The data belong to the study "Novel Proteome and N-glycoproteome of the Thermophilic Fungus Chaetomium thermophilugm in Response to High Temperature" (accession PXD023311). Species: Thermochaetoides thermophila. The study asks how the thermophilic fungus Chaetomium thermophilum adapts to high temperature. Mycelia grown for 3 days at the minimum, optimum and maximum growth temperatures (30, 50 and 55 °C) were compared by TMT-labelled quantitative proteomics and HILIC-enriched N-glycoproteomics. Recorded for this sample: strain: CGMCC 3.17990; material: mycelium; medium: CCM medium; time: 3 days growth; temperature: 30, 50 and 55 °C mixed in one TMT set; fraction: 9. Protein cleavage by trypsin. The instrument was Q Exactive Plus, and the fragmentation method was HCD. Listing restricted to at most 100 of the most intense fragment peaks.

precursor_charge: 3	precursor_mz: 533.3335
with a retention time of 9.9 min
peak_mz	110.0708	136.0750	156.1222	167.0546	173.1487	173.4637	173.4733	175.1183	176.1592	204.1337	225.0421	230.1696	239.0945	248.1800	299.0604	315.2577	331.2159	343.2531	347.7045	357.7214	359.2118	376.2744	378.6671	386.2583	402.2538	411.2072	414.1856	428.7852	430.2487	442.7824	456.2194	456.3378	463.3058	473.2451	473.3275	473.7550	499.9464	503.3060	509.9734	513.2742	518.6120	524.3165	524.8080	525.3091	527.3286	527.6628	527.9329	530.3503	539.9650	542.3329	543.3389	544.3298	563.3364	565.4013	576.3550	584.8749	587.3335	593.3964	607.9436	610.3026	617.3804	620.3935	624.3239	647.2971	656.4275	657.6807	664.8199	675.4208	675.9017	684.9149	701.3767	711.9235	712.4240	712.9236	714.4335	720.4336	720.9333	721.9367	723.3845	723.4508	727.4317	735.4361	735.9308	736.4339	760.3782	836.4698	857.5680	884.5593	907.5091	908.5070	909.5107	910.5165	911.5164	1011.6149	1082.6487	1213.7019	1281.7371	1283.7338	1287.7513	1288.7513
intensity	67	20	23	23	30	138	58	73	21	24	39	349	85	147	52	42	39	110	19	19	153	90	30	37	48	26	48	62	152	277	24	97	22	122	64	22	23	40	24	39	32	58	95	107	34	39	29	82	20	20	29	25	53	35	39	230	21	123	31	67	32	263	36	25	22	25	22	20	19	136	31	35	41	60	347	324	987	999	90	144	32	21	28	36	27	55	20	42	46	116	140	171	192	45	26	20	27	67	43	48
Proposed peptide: [+229.1629]-EAPK[+229.1629]PSGPK[+229.1629]
Conf.: firm, 99%
Other possibilities: none
Modifications: a TMT 6/10/11-plex tag on the N-terminus, a TMT 6/10/11-plex tag on K4 and a TMT 6/10/11-plex tag on K9
Formula: C64[13C]12H127N14[15N]3O19
Theoretical neutral mass: 1596.9808 Da
Cleavages seen: 7 of 8
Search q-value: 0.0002
Protein: Uncharacterized protein (CTHT_0009310, G0S0A3)
Organism: Chaetomium thermophilum
Annotated peaks: 230.1696 cleaved tag, 714.4335 y5, 442.7824 b4++, 620.3935 y8++, 584.8749 y7++, 359.2118 b1, 430.2487 b2, 376.2744 y1, 530.3503 y3, 473.3275 y2, 563.3364 b7++, 402.2538 a2, 884.5593 b4, 527.6628 p-NH3+++, 331.2159 a1, 527.3286 p-H2O+++, 617.3804 y4, 357.7214 y5++